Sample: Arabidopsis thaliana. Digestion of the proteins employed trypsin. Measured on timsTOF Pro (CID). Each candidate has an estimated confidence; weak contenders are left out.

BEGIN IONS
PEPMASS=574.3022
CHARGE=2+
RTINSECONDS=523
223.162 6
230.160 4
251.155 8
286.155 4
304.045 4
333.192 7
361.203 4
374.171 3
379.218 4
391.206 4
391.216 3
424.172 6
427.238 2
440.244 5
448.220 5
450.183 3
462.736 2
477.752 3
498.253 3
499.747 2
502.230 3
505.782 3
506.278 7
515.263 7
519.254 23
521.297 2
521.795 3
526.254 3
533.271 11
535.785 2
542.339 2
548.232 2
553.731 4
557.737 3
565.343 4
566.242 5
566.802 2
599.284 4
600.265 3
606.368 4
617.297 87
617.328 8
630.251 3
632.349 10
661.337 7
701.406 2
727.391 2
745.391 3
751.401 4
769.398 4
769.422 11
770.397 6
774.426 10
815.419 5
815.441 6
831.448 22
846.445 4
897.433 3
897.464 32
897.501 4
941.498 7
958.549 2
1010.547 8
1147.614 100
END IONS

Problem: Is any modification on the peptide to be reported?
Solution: No, nothing to report.

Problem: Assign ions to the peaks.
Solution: 223.162: a2, 251.155: b2, 333.192: y3, 361.203: b3-H2O, 379.218: b3, 448.220: y4, 498.253: b4-H2O, 502.230: y5-NH3, 505.782: y9++, 519.254: y5, 632.349: y6, 751.401: y7-H2O, 769.398: y7, 815.419: b7, 897.464: y8, 1010.547: y9, 1147.614: parent

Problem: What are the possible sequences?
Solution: HLQHLADGTR - very strong, 99%

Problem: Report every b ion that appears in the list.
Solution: b2, b3 and b7.

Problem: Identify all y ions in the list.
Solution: y3, y4, y5, y6, y7, y8 and y9.

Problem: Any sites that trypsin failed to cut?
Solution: None were missed.